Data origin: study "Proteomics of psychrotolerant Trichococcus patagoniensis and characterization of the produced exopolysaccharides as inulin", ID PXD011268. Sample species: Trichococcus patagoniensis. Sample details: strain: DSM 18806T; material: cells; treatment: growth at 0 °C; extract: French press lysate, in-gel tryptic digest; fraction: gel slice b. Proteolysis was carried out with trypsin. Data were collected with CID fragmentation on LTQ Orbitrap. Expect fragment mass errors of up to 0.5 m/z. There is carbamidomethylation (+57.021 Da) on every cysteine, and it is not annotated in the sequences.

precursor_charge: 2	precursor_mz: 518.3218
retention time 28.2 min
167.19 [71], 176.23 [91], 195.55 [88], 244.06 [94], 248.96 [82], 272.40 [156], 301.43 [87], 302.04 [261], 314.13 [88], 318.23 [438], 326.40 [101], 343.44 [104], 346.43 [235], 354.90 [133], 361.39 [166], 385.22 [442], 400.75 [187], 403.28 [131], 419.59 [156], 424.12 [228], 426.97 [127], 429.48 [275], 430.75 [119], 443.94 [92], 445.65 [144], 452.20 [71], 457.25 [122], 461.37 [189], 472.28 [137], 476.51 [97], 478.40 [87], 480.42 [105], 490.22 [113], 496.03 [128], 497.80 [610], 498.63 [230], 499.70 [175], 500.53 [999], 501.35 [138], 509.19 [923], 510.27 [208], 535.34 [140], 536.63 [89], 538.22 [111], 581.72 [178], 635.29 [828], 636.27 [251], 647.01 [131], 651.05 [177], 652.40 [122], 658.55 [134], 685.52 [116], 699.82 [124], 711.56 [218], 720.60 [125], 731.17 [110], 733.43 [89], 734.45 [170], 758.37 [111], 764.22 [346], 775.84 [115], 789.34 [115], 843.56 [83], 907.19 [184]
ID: TSLVHLIPR
Estimated confidence: almost certain, 99%
Formula: C47H82N14O12
Precursor error: +5.2 ppm
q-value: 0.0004
Taxon: Trichococcus patagoniensis
Residues whose order the peaks leave open: T1-L3, P8-R9
Interpreted peaks: 509.19 parent-H2O^2+, 635.29 y5, 385.22 y3, 318.23 y5^2+, 764.22 b7, 302.04 b3, 636.27 y5 isotope, 734.45 y6, 538.22 b5